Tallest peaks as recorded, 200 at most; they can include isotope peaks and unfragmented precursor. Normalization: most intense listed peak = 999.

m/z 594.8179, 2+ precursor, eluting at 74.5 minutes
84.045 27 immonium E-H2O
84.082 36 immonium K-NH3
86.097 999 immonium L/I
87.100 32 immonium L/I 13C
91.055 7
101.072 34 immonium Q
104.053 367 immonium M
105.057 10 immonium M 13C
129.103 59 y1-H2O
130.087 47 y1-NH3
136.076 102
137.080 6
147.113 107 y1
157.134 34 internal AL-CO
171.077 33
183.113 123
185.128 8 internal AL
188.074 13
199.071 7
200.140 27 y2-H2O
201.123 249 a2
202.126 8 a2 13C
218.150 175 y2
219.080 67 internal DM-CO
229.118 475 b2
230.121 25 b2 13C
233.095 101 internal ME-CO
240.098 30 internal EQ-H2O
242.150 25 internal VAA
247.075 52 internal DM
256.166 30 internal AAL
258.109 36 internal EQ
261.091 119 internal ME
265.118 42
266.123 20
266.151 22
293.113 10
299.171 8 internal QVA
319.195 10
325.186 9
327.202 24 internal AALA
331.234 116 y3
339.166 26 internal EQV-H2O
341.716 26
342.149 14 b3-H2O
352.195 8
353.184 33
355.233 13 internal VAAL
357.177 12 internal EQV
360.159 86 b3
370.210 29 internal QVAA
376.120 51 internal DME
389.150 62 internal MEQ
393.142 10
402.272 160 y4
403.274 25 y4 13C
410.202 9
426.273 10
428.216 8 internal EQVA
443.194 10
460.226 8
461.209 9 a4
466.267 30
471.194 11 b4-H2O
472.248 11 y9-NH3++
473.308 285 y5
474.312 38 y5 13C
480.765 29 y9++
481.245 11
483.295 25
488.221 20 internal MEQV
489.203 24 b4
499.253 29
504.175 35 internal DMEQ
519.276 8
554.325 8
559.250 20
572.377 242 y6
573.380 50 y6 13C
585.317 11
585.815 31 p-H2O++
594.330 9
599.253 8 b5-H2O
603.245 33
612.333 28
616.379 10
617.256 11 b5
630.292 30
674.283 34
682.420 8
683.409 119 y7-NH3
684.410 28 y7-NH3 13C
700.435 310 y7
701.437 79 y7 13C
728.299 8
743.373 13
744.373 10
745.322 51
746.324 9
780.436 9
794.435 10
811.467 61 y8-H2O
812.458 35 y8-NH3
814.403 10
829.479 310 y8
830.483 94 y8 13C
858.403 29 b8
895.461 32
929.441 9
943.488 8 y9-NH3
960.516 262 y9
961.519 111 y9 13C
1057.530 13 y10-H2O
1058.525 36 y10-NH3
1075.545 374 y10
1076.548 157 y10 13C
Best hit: IDMEQVAALAK
Match probability: 99%
PTMs: none
Molecular formula: C51H89N13O17S
Theoretical neutral mass: 1187.6220 Da
Error: -0.6 ppm
Intensity explained: 87%
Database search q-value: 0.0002
Neutral mass: 1187.621 Da

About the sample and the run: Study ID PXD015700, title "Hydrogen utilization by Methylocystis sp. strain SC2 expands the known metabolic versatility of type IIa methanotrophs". The origin of the sample is Methylocystis hydrogenophila. The sample: strain: SC2; material: cells. Protein cleavage by trypsin. Tandem mass spectra were obtained on Q Exactive.